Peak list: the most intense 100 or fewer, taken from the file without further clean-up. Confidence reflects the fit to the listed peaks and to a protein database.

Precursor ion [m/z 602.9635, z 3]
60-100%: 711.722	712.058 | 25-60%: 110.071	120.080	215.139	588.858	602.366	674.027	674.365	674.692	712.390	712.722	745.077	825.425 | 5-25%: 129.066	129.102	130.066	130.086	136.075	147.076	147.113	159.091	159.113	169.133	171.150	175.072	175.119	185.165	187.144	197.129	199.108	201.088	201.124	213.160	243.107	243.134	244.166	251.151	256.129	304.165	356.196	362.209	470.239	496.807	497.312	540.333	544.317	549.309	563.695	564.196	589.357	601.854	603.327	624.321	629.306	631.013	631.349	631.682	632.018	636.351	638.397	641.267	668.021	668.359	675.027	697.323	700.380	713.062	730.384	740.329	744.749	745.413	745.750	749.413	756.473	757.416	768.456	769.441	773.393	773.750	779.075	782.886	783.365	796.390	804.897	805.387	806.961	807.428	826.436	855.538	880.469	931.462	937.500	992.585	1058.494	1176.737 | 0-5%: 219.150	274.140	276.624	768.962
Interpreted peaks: 243.107 is y2 +HS; 356.196 is y3 +L; 629.306 is y5 +SW; 825.425 is y7 +PV; 624.321 is y10^2 +HWV; 243.134 is b2 +LE; 697.323 is b6; 782.886 is b13^2; 807.428 is y7-18; 215.139 is a2; 110.071 is immonium H; 159.091 is immonium W; 826.436 is y7 M+1
Putative IDs:
- LETDTHWVPVSWLHS: 0.99
Mods: none
Calculated mass: 1805.8737 Da
Explained intensity: 15%
Bond coverage: 7 of 14
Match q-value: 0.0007
Species: Mus musculus
Residues whose order the peaks leave open: L1-E2, T3-T5, W7-V8, P9-V10, S11-W12, H14-S15

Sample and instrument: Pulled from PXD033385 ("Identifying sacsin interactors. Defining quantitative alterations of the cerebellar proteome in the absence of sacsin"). Organisms in this study: Homo sapiens and Mus musculus. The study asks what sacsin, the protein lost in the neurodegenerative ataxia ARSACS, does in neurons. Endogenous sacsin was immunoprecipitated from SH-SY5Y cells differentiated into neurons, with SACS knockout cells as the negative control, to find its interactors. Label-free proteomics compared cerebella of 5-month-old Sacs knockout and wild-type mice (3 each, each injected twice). Recorded for this sample: strain: C57BL/6; material: cerebellum; genotype: wild type; extract: whole tissue lysate (8 M urea); method: Orbitrap Exploris 480. Protease used: trypsin. These are HCD spectra.